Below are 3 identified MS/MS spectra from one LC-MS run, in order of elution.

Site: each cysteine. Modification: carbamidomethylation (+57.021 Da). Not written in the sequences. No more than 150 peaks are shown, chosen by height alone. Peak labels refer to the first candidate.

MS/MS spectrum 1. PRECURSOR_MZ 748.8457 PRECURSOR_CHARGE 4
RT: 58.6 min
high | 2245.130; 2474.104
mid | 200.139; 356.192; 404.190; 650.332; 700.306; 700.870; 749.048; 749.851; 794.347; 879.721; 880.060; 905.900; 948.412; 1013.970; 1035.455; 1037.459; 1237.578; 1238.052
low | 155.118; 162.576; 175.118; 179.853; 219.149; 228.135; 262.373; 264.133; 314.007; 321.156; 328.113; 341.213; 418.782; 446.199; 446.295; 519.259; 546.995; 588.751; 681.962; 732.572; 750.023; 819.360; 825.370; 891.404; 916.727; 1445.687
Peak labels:
| m/z | ion |
|---|---|
| 175.118 | y1 +R |
| 404.190 | y4 +GGD |
| 794.347 | y8 |
| 891.404 | y9 +P |
| 446.199 | y9^2 |
| 948.412 | y10 +G |
| 1035.455 | y11 +S |
| 2474.104 | y24 |
| 1237.578 | y24^2 |
| 825.370 | y24^3 |
| 879.721 | y25^3 +Y |
| 228.135 | b2 +NL |
| 356.192 | b3 +Q |
| 519.259 | b4 +Y |
| 1013.970 | b18-18^2 |
| 200.139 | a2 |
| 328.113 | internal PDD |
Candidate sequences:
  NLQYPDDSDDEKKPAQISGPGGFEGGDR (fairly confident)
Modifications: none; Calculated mass: 2991.3482 Da; Bonds covered: 9 of 27; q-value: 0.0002; Source protein: Nectin 1b (nectin1b, A0A6P6RDM8); Location: 413-440; Residues whose order the peaks leave open: N1-L2, P5-I17, G21-E24, G25-D27

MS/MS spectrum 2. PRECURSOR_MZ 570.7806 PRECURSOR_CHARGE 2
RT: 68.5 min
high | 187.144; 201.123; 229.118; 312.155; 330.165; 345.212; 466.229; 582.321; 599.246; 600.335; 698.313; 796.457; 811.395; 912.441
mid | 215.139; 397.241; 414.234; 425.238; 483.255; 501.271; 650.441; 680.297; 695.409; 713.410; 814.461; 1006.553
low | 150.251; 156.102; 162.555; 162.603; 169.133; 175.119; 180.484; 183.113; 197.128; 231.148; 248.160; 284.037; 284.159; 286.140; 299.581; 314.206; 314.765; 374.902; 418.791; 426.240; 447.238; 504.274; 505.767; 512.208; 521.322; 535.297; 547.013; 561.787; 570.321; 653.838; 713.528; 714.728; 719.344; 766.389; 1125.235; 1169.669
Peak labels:
| m/z | ion |
|---|---|
| 248.160 | y2 +TK |
| 345.212 | y3 +P |
| 512.208 | y4 +S(+79.97) |
| 599.246 | y5 +S |
| 698.313 | y6 +V |
| 811.395 | y7 +I |
| 912.441 | y8 +T |
| 229.118 | b2 +DL |
| 330.165 | b3 +T |
| 414.234 | y4-98 |
| 600.335 | y6-98 |
| 680.297 | y6-18 |
| 814.461 | y8-98 |
| 312.155 | b3-18 |
| 425.238 | b4-18 |
| 201.123 | a2 |
| 187.144 | internal LT-28 |
| 197.128 | internal LT-18 |
| 215.139 | internal LT |
| 314.206 | internal TIV |
| 426.240 | b4-18 isotope |
Candidate sequences:
  DLTIVSS(+79.97)PTK (confident)
Modifications: phosphorylation on S7; Calculated mass: 1139.5475 Da; Bonds covered: 7 of 9; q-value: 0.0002; Source protein: Protein AHNAK2 (LOC113057207, A0A6P6L6M2); Location: 2461-2470; Residues whose order the peaks leave open: D1-L2, T9-K10

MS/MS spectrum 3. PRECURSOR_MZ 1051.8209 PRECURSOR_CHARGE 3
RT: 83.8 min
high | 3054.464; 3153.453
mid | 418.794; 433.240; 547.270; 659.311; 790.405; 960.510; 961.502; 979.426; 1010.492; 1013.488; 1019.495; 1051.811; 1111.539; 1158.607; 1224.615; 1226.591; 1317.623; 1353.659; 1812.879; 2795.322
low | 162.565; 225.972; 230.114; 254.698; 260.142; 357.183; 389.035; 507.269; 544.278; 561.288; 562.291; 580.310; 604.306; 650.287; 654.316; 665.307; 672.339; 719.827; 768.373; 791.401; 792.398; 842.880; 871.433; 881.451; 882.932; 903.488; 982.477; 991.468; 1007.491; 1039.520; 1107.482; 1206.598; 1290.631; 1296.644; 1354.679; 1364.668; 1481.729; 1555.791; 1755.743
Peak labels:
| m/z | ion |
|---|---|
| 665.307 | y6 |
| 979.426 | y9 +GQE |
| 1107.482 | y10 +Q |
| 1317.623 | y12 +PL |
| 659.311 | y12^2 |
| 1812.879 | y17 |
| 1290.631 | y25^2 |
| 260.142 | b2 +KM |
| 719.827 | b13^2 |
| 982.477 | y19-17^2 |
| 1224.615 | b24-98^2 |
| 3153.453 | prec |
Candidate sequences:
  KMS(+79.97)FEGAEGRPAPPTSLPLQGQEGMSSQR (fairly confident)
Modifications: phosphorylation on S3; Calculated mass: 3152.4420 Da; Bonds covered: 8 of 28; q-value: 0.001; Source protein: Protein prune homolog 2 (LOC113083900, A0A6P6NNN5); Location: 47-75; Residues whose order the peaks leave open: K1-M2, S3-F4, E5-A12, P14-L17, P18-L19, G21-E23, G24-R29

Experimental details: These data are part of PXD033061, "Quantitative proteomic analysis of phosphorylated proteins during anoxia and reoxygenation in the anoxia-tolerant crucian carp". Sample species: Carassius carassius. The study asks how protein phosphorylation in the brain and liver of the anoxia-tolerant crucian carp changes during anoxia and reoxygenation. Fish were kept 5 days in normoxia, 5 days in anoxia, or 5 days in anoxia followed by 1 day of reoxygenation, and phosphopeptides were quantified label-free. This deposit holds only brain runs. Experimental condition: material: brain; extract: phosphopeptides (TiO2 enrichment). The protein sample was treated with trypsin for digestion. Spectra were acquired on Q Exactive.